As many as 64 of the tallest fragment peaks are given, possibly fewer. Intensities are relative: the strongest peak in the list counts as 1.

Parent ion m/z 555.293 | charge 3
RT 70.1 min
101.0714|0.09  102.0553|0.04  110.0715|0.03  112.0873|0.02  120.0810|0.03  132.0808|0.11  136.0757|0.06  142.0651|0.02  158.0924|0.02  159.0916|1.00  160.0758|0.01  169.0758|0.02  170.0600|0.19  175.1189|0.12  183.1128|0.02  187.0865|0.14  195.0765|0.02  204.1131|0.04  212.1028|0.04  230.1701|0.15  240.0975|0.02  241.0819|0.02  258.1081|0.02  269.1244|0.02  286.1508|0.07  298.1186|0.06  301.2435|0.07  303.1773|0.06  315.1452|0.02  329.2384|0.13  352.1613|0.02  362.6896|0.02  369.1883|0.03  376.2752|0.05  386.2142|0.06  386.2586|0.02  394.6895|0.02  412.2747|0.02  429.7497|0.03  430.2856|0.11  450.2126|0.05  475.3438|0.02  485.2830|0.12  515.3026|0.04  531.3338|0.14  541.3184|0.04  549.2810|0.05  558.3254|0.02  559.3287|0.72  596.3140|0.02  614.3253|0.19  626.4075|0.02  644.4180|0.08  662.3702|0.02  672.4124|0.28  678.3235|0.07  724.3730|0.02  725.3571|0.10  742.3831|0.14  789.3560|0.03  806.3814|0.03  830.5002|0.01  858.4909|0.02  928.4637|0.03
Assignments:
mz,ion
175.1189,y1
303.1773,y2
450.2126,y3
549.2810,y4
678.3235,y5
806.3814,y6
369.1883,y8+++
329.2384,b1
430.2856,b2
559.3287,b3
672.4124,b4
858.4909,b5
158.0924,y1-NH3
286.1508,y2-NH3
386.2142,y3-CH4SO
485.2830,y4-CH4SO
614.3253,y5-CH4SO
742.3831,y6-CH4SO
789.3560,y6-NH3
394.6895,y6-H2O++
928.4637,y7-CH4SO
412.2747,b2-H2O
541.3184,b3-H2O
301.2435,a1
531.3338,a3
644.4180,a4
830.5002,a5
240.0975,internal QE-H2O
258.1081,internal QE
315.1452,internal WQ
101.0714,Q immonium
102.0553,E immonium
112.0873,R-NH3 immonium
159.0916,W immonium
230.1701,cleaved tag
Rank 1: [TMT6plex]-VTEIWQEVM[Oxidation]QR, probability 0.99
Explained intensity: 77%; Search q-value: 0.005; Protein: Extracellular superoxide dismutase [Cu-Zn] (SOD3, P08294); Position in protein: 42-52; Organism: Homo sapiens

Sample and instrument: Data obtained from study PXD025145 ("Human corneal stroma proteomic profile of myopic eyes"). The sample was taken from Homo sapiens. Recorded for this sample: run type: fraction series; material: corneal stroma tissue (surgical lenticule); clinical group: myopia; tmt channels: low myopia (3 pools) and high myopia (3 pools); fraction: fraction 8. Peptides were generated by digestion with trypsin. Mass spectrometer Q Exactive, fragmentation HCD.